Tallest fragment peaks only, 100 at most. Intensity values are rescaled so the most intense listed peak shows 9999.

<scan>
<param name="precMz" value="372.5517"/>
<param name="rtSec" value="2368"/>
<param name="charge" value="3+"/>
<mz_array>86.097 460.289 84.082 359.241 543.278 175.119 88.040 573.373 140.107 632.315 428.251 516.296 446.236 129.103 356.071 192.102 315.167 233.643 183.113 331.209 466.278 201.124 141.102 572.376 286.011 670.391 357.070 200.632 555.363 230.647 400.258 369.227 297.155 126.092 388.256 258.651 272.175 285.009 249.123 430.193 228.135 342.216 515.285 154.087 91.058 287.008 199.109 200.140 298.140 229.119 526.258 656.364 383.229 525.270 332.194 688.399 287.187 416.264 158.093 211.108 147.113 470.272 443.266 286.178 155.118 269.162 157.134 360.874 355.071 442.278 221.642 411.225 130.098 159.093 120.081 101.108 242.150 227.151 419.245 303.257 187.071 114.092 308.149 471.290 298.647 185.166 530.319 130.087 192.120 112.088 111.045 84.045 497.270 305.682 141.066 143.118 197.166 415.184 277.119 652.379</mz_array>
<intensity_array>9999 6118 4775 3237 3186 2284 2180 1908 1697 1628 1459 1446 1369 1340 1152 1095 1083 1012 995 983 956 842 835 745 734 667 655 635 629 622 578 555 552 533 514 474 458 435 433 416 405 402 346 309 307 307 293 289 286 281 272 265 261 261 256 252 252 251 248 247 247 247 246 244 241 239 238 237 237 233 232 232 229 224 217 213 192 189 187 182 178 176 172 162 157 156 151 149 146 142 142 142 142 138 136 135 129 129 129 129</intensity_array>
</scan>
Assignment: KADIDLTK[+56.0262]R
Confidence: probable, 90%
Could also be: none close
Formula: C48H86N14O16 | Theoretical neutral mass: 1114.6346 Da | Precursor mass error: -1.2 ppm | Intensity explained: 62% | Bond coverage: 7 of 8 | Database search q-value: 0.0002 | Protein's organism: Homo sapiens
Fragment ions:
175.119  y1
359.241  y2
460.289  y3
230.647  y3²⁺
573.373  y4
287.187  y4²⁺
688.399  y5
200.140  b2
315.167  b3
428.251  b4
543.278  b5
656.364  b6
158.093  y1-NH3
342.216  y2-NH3
442.278  y3-H2O
443.266  y3-NH3
221.642  y3-H2O²⁺
555.363  y4-H2O
670.391  y5-H2O
183.113  b2-NH3
297.155  b3-H2O
298.140  b3-NH3
411.225  b4-NH3
525.270  b5-H2O
101.108  a1
400.258  a4
515.285  a5
187.071  internal AD
201.124  internal DI-CO
229.119  internal DI
286.178  internal TK[+56.0262]
415.184  internal ADID
84.082  immonium K-NH3
86.097  immonium L/I
88.040  immonium D
112.088  immonium R-NH3

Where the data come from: The biological source of the sample is Homo sapiens. Peptides were produced with trypsin as the protease. Data were collected with HCD fragmentation on Q Exactive HF.